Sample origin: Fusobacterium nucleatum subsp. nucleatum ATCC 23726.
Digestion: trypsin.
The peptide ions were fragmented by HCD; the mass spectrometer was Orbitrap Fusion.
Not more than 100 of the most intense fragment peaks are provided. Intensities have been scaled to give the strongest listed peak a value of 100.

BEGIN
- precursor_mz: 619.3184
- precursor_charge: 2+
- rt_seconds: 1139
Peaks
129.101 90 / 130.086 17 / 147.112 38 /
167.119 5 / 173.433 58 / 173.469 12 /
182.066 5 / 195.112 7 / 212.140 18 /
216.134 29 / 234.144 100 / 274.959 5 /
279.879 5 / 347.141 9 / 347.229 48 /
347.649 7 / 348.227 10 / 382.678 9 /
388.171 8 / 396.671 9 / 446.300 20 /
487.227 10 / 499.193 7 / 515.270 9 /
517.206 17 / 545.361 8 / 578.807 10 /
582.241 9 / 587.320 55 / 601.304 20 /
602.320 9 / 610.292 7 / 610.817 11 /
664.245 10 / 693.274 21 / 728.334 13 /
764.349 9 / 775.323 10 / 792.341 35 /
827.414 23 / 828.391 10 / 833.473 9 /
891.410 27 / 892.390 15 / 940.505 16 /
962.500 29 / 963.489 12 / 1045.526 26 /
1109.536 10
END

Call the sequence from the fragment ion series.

Taking the precursor at m/z 619.3184 with its charge of 2+, we get a neutral mass of 1236.622 Da.

y-ion series, C-terminus onward, starting at 19.018 (water plus a proton):
y1 147.112: +128.094 = K
y2 234.144: +87.032 = S
y3 347.229: +113.085 = L/I
y4 446.300: +99.071 = V
y5 545.361: +99.061 = V
y? 962.500: +417.139 = residues left unassigned
y? 1109.536: +147.036 = M(+15.99)
What remains between the final y ion and the whole peptide (MH+)? 128.09 = K

b fragments, read from the N-terminus, starting with one proton (1.007):
b? 693.274: +692.267 = residues left unassigned
b? 792.341: +99.067 = V
b? 891.410: +99.069 = V
What is left from the last b ion to MH+ less water: 328.21 = residues left unassigned

From these steps alone: KM(+15.99)<gap 417.139>VVLSK. I and L are not distinguished.

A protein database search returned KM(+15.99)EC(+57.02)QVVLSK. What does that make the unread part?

- EC(+57.02)Q: calculated 417.132, observed 417.139
Peptide mass: 1236.621 Da (calculated).

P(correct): 99%
Annotation: 129.101 [y1-H2O]; 130.086 [y1-NH3]; 147.112 [y1]; 212.140 [b2-CH4SO]; 216.134 [y2-H2O]; 234.144 [y2]; 347.141 [b5++]; 347.229 [y3]; 396.671 [b6++]; 446.300 [y4]; 517.206 [int. EC(+57.02)QV]; 545.361 [y5]; 587.320 [precursor-CH4SO++]; 610.817 [precursor-NH3++]; 693.274 [b5]; 764.349 [a6]; 775.323 [b6-NH3]; 792.341 [b6]; 827.414 [b7-CH4SO]; 891.410 [b7]; 962.500 [y8]; 1109.536 [y9]